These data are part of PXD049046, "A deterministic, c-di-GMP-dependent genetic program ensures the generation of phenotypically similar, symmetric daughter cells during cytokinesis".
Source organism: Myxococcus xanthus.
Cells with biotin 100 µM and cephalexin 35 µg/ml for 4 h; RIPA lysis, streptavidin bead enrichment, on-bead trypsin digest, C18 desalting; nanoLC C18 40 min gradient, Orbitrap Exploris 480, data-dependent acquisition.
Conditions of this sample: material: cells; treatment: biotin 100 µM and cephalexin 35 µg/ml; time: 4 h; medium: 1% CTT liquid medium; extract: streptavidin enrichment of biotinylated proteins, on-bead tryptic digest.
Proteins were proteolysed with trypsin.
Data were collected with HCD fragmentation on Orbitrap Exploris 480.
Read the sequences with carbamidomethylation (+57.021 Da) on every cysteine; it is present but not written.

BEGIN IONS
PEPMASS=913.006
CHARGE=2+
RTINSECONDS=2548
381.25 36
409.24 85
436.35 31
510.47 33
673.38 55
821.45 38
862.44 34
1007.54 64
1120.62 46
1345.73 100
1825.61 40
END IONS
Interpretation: [Gln->pyro-Glu]-QALIAPQLWAGIQAAYK
Estimated probability: 0.65
Close rivals: [Gln->pyro-Glu]-QAIIAPQLWAGIQAAYK (0.25)
Mass alone cannot separate the I and L versions.
Measured neutral mass: 1823.997 Da
Peak annotations (first sequence): {"381.25": "a4+", "409.24": "b4+", "673.38": "y12++", "821.45": "y8+", "1007.54": "y9+", "1120.62": "y10+", "1345.73": "y12+"}